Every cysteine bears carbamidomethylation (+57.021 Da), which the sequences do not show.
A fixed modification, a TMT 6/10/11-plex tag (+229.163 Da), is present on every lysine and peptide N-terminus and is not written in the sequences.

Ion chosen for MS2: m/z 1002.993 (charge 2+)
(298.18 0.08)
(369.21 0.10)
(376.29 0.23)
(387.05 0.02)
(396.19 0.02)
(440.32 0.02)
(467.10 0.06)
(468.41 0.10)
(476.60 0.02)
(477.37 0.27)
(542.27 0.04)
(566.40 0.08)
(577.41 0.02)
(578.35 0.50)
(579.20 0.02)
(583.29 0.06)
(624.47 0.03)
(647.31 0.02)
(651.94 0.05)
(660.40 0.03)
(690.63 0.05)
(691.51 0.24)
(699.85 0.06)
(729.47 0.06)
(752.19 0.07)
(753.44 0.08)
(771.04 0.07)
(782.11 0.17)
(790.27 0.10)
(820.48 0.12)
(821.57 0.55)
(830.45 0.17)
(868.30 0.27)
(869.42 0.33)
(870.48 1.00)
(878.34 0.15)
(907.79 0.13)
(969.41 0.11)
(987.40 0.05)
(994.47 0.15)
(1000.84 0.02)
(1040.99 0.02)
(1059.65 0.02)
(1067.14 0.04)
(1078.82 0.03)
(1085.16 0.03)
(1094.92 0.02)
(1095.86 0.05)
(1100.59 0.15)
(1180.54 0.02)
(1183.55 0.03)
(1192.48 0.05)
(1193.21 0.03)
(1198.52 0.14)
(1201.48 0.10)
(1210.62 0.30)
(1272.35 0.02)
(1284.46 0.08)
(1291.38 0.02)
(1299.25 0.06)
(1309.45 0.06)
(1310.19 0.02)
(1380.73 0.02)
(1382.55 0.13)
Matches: no confident match

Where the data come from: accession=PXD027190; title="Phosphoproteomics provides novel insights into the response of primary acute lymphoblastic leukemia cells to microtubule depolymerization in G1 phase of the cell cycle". Origin (species): Homo sapiens. Protease used: trypsin. These spectra were measured on Orbitrap Fusion Lumos. The fragment scans are low resolution (about ±0.5 m/z).